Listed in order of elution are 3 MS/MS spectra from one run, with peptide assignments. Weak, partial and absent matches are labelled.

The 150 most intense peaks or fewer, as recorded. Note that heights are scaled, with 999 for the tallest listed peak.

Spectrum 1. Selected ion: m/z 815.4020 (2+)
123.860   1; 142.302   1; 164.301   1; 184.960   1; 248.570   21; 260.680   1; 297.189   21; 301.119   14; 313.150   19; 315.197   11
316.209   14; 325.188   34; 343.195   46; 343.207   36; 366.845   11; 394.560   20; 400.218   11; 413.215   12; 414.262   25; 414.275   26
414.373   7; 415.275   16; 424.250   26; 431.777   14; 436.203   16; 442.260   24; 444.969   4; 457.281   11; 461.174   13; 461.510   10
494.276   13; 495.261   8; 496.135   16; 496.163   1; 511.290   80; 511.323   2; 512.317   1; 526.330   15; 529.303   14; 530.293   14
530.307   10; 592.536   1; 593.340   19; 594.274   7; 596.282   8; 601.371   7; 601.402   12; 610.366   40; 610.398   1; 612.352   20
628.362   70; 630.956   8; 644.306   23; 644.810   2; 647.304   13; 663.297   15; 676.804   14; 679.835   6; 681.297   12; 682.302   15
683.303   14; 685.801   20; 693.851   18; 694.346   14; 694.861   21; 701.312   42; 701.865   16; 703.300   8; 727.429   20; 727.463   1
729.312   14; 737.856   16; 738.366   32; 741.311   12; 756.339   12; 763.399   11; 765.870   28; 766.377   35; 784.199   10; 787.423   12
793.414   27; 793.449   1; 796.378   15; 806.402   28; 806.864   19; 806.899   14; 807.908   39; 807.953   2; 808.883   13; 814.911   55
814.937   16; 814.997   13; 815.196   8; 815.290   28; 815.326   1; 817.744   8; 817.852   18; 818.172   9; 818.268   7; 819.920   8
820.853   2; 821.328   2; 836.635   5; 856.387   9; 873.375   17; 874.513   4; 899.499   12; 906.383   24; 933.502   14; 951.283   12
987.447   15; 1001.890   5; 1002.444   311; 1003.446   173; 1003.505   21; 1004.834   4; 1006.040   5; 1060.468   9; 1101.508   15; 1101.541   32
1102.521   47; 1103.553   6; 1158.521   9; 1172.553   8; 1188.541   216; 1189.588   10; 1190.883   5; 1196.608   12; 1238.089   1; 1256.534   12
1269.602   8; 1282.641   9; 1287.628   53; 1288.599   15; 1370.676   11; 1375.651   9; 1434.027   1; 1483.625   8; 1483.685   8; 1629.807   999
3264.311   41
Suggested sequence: VGSVVSVPSHSSASSDK, 0.99
Modifications: none
Chemical formula: C67H112N20O27
Bond coverage: 10 of 16
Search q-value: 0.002
Peptide ends: one end was not made by the enzyme
Peak labels:
  436.203 y4
  594.274 y6
  681.297 y7
  1002.444 y10
  1101.508 y11
  1188.541 y12
  1287.628 y13
  644.306 y13^2+
  693.851 y14^2+
  765.870 y16^2+
  343.195 b4
  442.260 b5
  529.303 b6
  628.362 b7
  1483.685 b16
  663.297 y7-H2O
  1269.602 y13-H2O
  325.188 b4-H2O
  424.250 b5-H2O
  511.290 b6-H2O
  806.402 precursor-H2O^2+
  1629.807 precursor
  644.810 y13^2+ M+1
  766.377 y16^2+ M+1
  806.899 precursor-H2O^2+ M+1
  1003.446 y10 M+1

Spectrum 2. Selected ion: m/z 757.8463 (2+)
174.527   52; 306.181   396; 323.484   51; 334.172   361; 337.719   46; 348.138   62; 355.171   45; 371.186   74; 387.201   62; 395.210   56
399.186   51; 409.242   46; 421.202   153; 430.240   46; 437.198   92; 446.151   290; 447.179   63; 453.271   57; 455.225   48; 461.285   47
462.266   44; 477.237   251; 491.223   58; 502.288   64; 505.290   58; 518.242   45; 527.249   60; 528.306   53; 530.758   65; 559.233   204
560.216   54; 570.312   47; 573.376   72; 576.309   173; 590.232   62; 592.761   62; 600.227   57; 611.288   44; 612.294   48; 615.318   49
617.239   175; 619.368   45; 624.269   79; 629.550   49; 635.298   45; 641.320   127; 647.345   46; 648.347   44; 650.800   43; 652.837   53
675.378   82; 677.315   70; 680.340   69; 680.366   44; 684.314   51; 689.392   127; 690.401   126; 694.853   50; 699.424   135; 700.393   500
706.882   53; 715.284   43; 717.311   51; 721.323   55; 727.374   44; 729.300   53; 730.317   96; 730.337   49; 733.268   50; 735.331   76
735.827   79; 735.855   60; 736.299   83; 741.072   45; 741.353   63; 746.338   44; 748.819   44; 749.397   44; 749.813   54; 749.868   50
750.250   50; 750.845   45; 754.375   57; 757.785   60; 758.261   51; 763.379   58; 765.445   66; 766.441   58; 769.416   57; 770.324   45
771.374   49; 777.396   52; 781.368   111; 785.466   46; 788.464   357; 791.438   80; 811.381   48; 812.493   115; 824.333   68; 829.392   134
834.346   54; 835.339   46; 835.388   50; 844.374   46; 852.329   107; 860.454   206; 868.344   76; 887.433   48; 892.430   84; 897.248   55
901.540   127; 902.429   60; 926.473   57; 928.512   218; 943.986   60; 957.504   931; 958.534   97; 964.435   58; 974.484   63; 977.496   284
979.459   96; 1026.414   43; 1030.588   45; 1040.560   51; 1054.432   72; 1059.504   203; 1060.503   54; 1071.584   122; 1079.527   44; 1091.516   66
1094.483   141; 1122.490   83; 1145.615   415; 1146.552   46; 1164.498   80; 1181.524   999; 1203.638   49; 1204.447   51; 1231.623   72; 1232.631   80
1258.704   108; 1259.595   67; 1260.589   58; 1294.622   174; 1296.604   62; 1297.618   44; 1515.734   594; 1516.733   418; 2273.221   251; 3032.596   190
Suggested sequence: [Carbamidomethyl]-YISDSMNWLNSK, 0.80
Peak labels:
  647.345 y5
  892.430 y7
  979.459 y8
  1094.483 y9
  1181.524 y10
  1294.622 y11
  334.172 b2
  421.202 b3
  868.344 b7
  1054.432 b8
  1164.498 y10-NH3
  736.299 b6-H2O
  306.181 a2

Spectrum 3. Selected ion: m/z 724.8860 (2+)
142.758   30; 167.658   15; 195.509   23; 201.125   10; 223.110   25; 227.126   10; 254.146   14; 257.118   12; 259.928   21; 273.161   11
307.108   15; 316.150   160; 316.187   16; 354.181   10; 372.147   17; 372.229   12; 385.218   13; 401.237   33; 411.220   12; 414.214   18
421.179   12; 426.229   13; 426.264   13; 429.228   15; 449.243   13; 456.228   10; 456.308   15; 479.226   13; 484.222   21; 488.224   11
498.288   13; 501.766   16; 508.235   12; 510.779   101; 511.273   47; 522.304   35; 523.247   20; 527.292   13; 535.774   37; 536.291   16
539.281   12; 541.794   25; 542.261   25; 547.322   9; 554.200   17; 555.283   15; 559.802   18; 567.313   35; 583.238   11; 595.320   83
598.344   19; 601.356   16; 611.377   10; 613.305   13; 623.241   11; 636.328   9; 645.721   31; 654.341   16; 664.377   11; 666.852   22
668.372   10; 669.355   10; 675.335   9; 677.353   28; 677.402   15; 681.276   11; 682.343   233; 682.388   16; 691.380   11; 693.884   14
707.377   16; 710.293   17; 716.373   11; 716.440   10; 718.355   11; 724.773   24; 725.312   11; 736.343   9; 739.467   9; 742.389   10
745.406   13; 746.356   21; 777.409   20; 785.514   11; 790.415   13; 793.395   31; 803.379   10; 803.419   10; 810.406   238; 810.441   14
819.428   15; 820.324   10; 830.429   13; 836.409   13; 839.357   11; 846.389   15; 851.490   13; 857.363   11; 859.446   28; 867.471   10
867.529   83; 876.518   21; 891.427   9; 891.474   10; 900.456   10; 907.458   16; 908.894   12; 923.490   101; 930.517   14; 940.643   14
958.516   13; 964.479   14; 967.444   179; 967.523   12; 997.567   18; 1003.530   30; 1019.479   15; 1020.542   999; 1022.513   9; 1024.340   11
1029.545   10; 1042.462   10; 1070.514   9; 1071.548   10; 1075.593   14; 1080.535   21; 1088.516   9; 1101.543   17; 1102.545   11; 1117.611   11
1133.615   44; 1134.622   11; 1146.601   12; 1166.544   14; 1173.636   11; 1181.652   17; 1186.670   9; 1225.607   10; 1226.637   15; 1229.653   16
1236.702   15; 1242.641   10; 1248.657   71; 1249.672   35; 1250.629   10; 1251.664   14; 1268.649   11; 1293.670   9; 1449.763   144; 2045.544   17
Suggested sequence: SLDLLTM[Carbamidomethyl]KSIDR, 0.25
Peak labels:
  907.458 y7
  1020.542 y8
  510.779 y8^2+
  1133.615 y9
  567.313 y9^2+
  1248.657 y10
  201.125 b2
  316.150 b3
  429.228 b4
  385.218 y3-H2O
  1003.530 y8-NH3
  501.766 y8-H2O^2+
  411.220 b4-H2O
  401.237 a4
  716.373 precursor-NH3^2+
  1134.622 y9 M+1

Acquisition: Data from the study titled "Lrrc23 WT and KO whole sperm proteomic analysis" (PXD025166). Source species: Mus musculus. Conditions of this sample: material: sperm; genotype: wild type; extract: urea lysate, trypsin digest. The protease here was trypsin. Recorded on timsTOF Pro.